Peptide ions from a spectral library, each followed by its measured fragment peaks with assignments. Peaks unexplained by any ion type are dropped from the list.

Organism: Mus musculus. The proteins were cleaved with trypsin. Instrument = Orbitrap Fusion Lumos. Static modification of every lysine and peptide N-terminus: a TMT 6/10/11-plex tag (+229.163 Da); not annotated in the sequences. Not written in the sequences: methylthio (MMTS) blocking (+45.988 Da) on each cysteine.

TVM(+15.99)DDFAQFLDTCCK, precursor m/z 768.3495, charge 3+
peak 101.071 7 "imm. Q"
peak 120.081 94 "imm. F"
peak 200.103 11 "internal AQ"
peak 217.082 5 "internal DT"
peak 229.118 5 "internal LD"
peak 230.170 33 "intact tag"
peak 231.061 4 "internal DD"
peak 233.165 9 "internal FL-28"
peak 248.139 5 "internal QF-28"
peak 261.160 4 "internal FL"
peak 276.134 4 "internal QF"
peak 331.218 6 "b1"
peak 376.276 34 "y1"
peak 402.292 7 "a2"
peak 430.287 21 "b2"
peak 525.273 49 "y2"
peak 577.322 18 "b3"
peak 628.351 6 "b4-64"
peak 674.270 41 "y3"
peak 692.349 9 "b4"
peak 743.378 28 "b5-64"
peak 775.318 46 "y4"
peak 807.376 100 "b5"
peak 872.334 15 "y5-18"
peak 890.345 67 "y5"
peak 890.447 13 "b6-64"
peak 926.448 7 "a6"
peak 954.444 48 "b6"
peak 961.483 16 "b7-64"
peak 985.417 6 "y6-18"
peak 1003.429 24 "y6"
peak 1025.481 38 "b7"
peak 1089.542 15 "b8-64"
peak 1125.548 4 "a8"
peak 1150.497 11 "y7"
peak 1153.540 29 "b8"
How sure: near certain, 99%

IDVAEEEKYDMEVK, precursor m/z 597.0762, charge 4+
peak 102.055 13 "imm. E"
peak 136.076 9 "imm. Y"
peak 230.170 54 "intact tag"
peak 343.254 8 "b1"
peak 376.276 100 "y1"
peak 458.281 30 "b2"
peak 475.344 65 "y2"
peak 557.349 36 "b3"
peak 604.387 21 "y3"
peak 628.387 37 "b4"
peak 636.355 7 "internal KYD"
peak 685.891 7 "y7(2+)"
peak 686.890 29 "b8(2+)"
peak 735.427 16 "y4"
peak 757.429 19 "b5"
peak 765.399 7 "internal EKYD"
peak 825.934 32 "b10(2+)"
peak 850.453 8 "y5"
peak 886.472 8 "b6"
How sure: near certain, 99%

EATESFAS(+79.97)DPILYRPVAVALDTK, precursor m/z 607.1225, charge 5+
peak 102.055 6 "imm. E"
peak 120.081 67 "imm. F"
peak 183.149 15 "internal PI-28"
peak 211.144 7 "internal PI"
peak 229.118 8 "internal LD"
peak 230.170 27 "intact tag"
peak 287.674 10 "y3-18(2+)"
peak 344.215 7 "y4-18(2+)"
peak 359.213 13 "b1"
peak 376.276 74 "y1"
peak 402.255 7 "a2"
peak 430.250 21 "b2"
peak 477.324 87 "y2"
peak 513.288 19 "b3-18"
peak 531.298 31 "b3"
peak 574.340 43 "y3-18"
peak 592.351 100 "y3"
peak 632.345 11 "a4"
peak 643.393 7 "internal PILYR"
peak 660.341 66 "b4"
peak 687.424 12 "y4-18"
peak 705.435 21 "y4"
peak 719.378 10 "a5"
peak 729.362 59 "b5-18"
peak 731.436 6 "y11(2+)"
peak 747.373 67 "b5"
peak 758.460 7 "y5-18"
peak 776.472 9 "y5"
peak 778.972 10 "y12-18(2+)"
peak 787.978 10 "y12(2+)"
peak 844.520 6 "y13(2+)"
peak 866.446 8 "a6"
peak 876.431 12 "b6-18"
peak 884.040 8 "y14-18(2+)"
peak 893.046 13 "y14(2+)"
peak 894.441 21 "b6"
peak 1030.039 22 "b17-98(2+)"
peak 1149.526 21 "b9-98"
How sure: near certain, 99%

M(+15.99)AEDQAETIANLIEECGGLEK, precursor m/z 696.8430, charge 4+
peak 102.055 13 "imm. E"
peak 186.087 10 "internal AN"
peak 201.087 7 "internal AE"
peak 213.087 10 "internal ET-18"
peak 215.139 7 "internal TI"
peak 228.134 6 "internal NL"
peak 230.170 19 "intact tag"
peak 231.097 6 "internal ET"
peak 243.134 8 "internal IE"
peak 244.093 7 "internal DQ"
peak 244.157 8 "y2-18(2+)"
peak 259.092 6 "internal EE"
peak 299.171 15 "internal IAN"
peak 376.276 73 "y1"
peak 377.205 6 "b1"
peak 448.243 12 "b2"
peak 487.307 11 "y2-18"
peak 505.318 100 "y2"
peak 577.285 20 "b3"
peak 618.402 14 "y3"
peak 628.314 6 "b4-64"
peak 675.424 24 "y4"
peak 692.312 21 "b4"
peak 732.445 34 "y5"
peak 756.372 8 "b5-64"
peak 820.370 34 "b5"
peak 827.410 6 "b6-64"
peak 881.441 24 "y6"
peak 891.408 27 "b6"
peak 956.450 8 "b7-64"
peak 1010.484 14 "y7"
peak 1020.450 15 "b7"
peak 1103.488 21 "b8-18"
peak 1121.501 14 "b8"
peak 1139.526 19 "y8"
How sure: near certain, 99%

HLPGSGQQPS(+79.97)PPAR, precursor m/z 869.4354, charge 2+
peak 175.119 7 "y1"
peak 230.170 31 "intact tag"
peak 326.182 2 "y3-17"
peak 339.234 14 "a1"
peak 343.209 3 "y3"
peak 367.229 64 "b1"
peak 422.251 2 "y4-18"
peak 423.235 6 "y4-17"
peak 427.193 2 "internal PGSGQ"
peak 440.261 61 "y4"
peak 452.318 10 "a2"
peak 480.313 53 "b2"
peak 517.782 2 "b8(2+)"
peak 555.251 5 "internal PGSGQQ"
peak 606.335 20 "y6-98"
peak 634.383 3 "b4"
peak 704.310 4 "y6"
peak 778.440 2 "b6"
peak 820.446 100 "precursor-98(2+)"
peak 906.498 6 "b7"
peak 919.475 3 "y9-98"
peak 1006.561 3 "a8"
peak 1016.544 2 "b8-18"
peak 1034.556 16 "b8"
peak 1063.525 5 "y11-98"
peak 1160.578 76 "y12-98"
peak 1200.628 16 "b10-98"
peak 1258.554 4 "y12"
peak 1273.661 15 "y13-98"
How sure: near certain, 99%